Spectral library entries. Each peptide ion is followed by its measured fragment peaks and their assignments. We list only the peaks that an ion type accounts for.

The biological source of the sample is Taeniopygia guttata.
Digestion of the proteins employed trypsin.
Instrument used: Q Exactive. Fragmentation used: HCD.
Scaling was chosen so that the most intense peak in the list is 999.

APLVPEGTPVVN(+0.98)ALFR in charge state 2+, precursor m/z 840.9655
120.081 354 F immonium
141.102 104 a2
169.097 344 b2
171.113 87 TP-CO internal
175.119 211 y1
183.150 96 PL-CO internal
185.165 90 LV-CO internal
197.129 55 VP internal
199.108 39 TP internal
211.144 164 PL internal
213.159 66 LV internal
227.103 73 PE internal
254.186 54 a3
264.171 71 b3-H2O
282.181 698 b3
310.212 160 PLV internal
353.255 354 a4
381.250 282 b4
385.172 88 PEGT internal
506.308 360 y4
621.333 129 y5
650.846 54 y12++
916.524 225 y8
1074.594 105 y10
1203.629 51 y11
1300.689 999 y12
Confidence in the match: secure, 99%

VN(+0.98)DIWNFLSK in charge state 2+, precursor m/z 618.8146
86.097 159 L/I immonium
120.081 999 F immonium
129.102 58 y1-H2O
130.086 36 y1-NH3
147.113 84 y1
159.091 43 W immonium
187.107 25 a2
201.123 24 LS internal
215.102 40 b2
234.145 32 y2
330.130 75 b3
344.146 14 N(+0.98)DI internal
347.229 14 y3
448.198 23 WNF internal
494.296 24 y4
608.341 37 y5
794.419 74 y6
907.500 21 y7
1022.532 23 y8
1137.557 47 y9
Confidence in the match: secure, 99%

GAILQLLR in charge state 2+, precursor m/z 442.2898
84.045 16 Q-NH3 immonium
86.097 999 L/I immonium
101.071 91 a2
129.066 64 b2
175.119 95 y1
199.180 76 IL-CO internal
214.155 22 a3
227.175 40 IL internal
242.150 159 b3
271.178 15 y2-NH3
288.203 37 y2
355.234 29 b4
401.288 76 y3
511.339 19 y4-H2O
529.346 205 y4
642.429 218 y5
755.515 33 y6
Confidence in the match: probable, 95%

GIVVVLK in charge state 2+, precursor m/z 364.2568
72.081 635 V immonium
84.081 119 K-NH3 immonium
86.097 412 L/I immonium
129.102 123 y1-H2O
130.086 74 y1-NH3
143.118 999 a2
147.113 207 y1
171.113 205 b2
171.149 89 VV-CO internal
185.165 78 IV-CO internal
199.144 205 VV internal
213.159 42 IV internal
242.186 26 a3
260.197 189 y2
270.181 23 b3
298.212 145 VVV internal
312.228 14 IVV internal
359.265 125 y3
458.333 111 y4
557.403 187 y5
Confidence in the match: secure, 98%